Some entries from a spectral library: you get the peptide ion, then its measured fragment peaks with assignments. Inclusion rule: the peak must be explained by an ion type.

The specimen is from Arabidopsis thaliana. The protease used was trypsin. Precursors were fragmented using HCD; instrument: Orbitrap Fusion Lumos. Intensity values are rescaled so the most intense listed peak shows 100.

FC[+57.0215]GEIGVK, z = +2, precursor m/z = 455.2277
m=120.080 i=100 "imm(F)"
m=602.349 i=29 "y6"
m=762.380 i=21 "y7"
m=129.102 i=17 "y1-H2O"
m=147.112 i=13 "y1"
m=303.203 i=12 "y3"
m=416.287 i=11 "y4"
m=130.086 i=7 "y1-NH3"
m=357.175 i=7 "int GEIG"
m=347.101 i=7 "int C[+57.0215]GE"
m=133.043 i=7 "imm(C(cam))"
m=246.182 i=4 "y2"
m=308.105 i=4 "b2"
m=280.111 i=3 "a2"
Probability correct: 0.99

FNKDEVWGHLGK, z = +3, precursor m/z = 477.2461
m=120.080 i=100 "imm(F)"
m=129.102 i=95 "y1-H2O"
m=159.091 i=43 "imm(W)"
m=511.299 i=30 "y5"
m=697.376 i=22 "y6"
m=110.071 i=19 "imm(H)"
m=317.218 i=16 "y3"
m=204.134 i=16 "y2"
m=308.172 i=12 "int GHL"
m=634.277 i=12 "b5"
m=340.679 i=10 "y6-NH3^2"
m=381.165 i=9 "int WGH"
m=454.277 i=8 "y4"
m=147.112 i=7 "y1"
m=505.242 i=7 "b4"
m=1040.515 i=7 "y9"
m=617.252 i=6 "b5-NH3"
m=494.251 i=6 "int WGHL"
m=606.285 i=6 "a5"
m=488.215 i=6 "b4-NH3"
m=733.353 i=5 "b6"
m=262.119 i=5 "b2"
m=349.193 i=4 "y6^2"
Probability correct: 0.99

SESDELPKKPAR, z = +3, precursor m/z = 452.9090
m=696.451 i=100 "y6"
m=175.118 i=83 "y1"
m=189.086 i=76 "a2"
m=348.729 i=60 "y6^2"
m=570.822 i=49 "y10^2"
m=332.109 i=49 "int ESD"
m=343.208 i=33 "y3"
m=217.081 i=29 "b2"
m=405.272 i=16 "y7^2"
m=469.791 i=16 "y8^2"
m=471.304 i=16 "y4"
m=358.160 i=15 "int DEL"
m=599.397 i=14 "y5"
m=158.092 i=14 "y1-NH3"
Probability correct: 0.99

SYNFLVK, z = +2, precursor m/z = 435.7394
m=223.107 i=100 "a2"
m=375.203 i=29 "int NFL"
m=136.075 i=29 "imm(Y)"
m=620.377 i=22 "y5"
m=262.118 i=22 "int NF"
m=120.081 i=21 "imm(F)"
m=147.112 i=18 "y1"
m=246.181 i=17 "y2"
m=129.102 i=13 "y1-H2O"
m=234.123 i=11 "int NF-CO"
m=130.086 i=9 "y1-NH3"
m=506.336 i=8 "y4"
m=359.265 i=7 "y3"
m=251.102 i=6 "b2"
m=261.159 i=6 "int FL"
m=228.170 i=5 "y2-H2O"
m=603.353 i=5 "y5-NH3"
m=233.164 i=4 "int FL-CO"
m=278.113 i=4 "int YN"
m=783.435 i=4 "y6"
m=425.179 i=4 "int YNF"
m=365.146 i=4 "b3"
m=474.269 i=3 "int NFLV"
m=185.166 i=2 "int LV-CO"
m=213.158 i=2 "int LV"
Probability correct: 0.99